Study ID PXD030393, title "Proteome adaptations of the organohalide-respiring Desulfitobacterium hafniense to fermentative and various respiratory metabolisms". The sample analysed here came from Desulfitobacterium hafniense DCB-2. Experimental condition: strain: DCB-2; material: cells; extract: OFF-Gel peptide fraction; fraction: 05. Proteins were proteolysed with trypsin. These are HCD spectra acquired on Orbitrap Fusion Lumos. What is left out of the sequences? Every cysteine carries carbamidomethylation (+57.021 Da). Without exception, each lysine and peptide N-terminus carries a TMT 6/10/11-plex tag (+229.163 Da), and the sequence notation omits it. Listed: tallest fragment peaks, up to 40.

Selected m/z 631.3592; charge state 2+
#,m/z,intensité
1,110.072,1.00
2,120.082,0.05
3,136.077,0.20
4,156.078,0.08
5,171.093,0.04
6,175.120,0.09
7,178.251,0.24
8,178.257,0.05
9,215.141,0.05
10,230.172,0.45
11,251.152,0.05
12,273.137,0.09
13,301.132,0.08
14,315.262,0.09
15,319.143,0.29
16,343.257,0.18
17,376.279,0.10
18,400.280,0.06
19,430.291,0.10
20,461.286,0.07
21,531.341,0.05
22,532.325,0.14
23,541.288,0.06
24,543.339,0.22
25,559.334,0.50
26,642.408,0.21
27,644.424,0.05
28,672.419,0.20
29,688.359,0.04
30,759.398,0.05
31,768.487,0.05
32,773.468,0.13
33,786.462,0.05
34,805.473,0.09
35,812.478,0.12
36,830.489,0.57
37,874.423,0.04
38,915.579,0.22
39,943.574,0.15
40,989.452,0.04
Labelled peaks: 319.14 is y(2)+ | 343.26 is b(1)+ | 430.29 is b(2)+ | 559.33 is b(3)+ | 672.42 is b(4)+ | 773.47 is b(5)+ | 830.49 is b(6)+ | 943.57 is b(7)+ | 301.13 is y(2)-H2O+ | 812.48 is b(6)-H2O+ | 315.26 is a(1)+ | 531.34 is a(3)+ | 644.42 is a(4)+ | 915.58 is a(7)+ | 215.14 is internal IT | 251.15 is internal LH | 110.07 is immonium H | 136.08 is immonium Y | 230.17 is tag ion
Peptide: ISEITGLHY - confident
PTMs: only the fixed ones
Formula: C55[13C]4H93N12[15N]O17
Mass error: +9.6 ppm
Bond coverage: 7 of 8
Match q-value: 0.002
From protein: Transcriptional regulator, Crp/Fnr family (Dhaf_0687, B8FVW5)
Protein's organism: Desulfitobacterium hafniense
Cleavage: one end was not made by the enzyme